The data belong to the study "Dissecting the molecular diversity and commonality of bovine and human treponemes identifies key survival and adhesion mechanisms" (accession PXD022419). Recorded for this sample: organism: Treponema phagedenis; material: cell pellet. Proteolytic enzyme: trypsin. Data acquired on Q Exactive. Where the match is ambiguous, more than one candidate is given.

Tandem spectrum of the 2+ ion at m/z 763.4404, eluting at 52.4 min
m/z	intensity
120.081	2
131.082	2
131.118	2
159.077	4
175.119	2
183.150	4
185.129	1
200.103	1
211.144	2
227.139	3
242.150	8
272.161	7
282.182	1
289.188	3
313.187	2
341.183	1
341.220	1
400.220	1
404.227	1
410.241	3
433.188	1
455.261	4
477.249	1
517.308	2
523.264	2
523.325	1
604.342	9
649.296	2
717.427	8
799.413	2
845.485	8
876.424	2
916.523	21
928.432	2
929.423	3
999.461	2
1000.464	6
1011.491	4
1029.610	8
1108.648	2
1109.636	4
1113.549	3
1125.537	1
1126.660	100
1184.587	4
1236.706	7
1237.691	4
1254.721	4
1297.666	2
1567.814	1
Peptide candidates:
#1 SALQPIAQISIQTR (99%)
Calculated monoisotopic mass: 1524.8624 Da | Intensity explained: 80% | Peptide ends: one end was not made by the enzyme | Order not shown by the fragments: S1-A2, Q12-T13
Annotation: y1 175.119 | y3 404.227 | y4 517.308 | y5 604.342 | y6 717.427 | y7 845.485 | y8 916.523 | y9 1029.610 | y10 1126.660 | y11 1254.721 | b2 159.077 | b3 272.161 | b4 400.220 | y10-18 1108.648 | y10-17 1109.636 | y11-18 1236.706 | y11-17 1237.691 | a2 131.082 | internal PI-28 183.150 | internal AL 185.129 | internal AQ 200.103 | internal PI 211.144 | internal LQ 242.150 | internal PIA 282.182 | internal ALQ 313.187 | internal ALQP 410.241 | internal PIAQI 523.325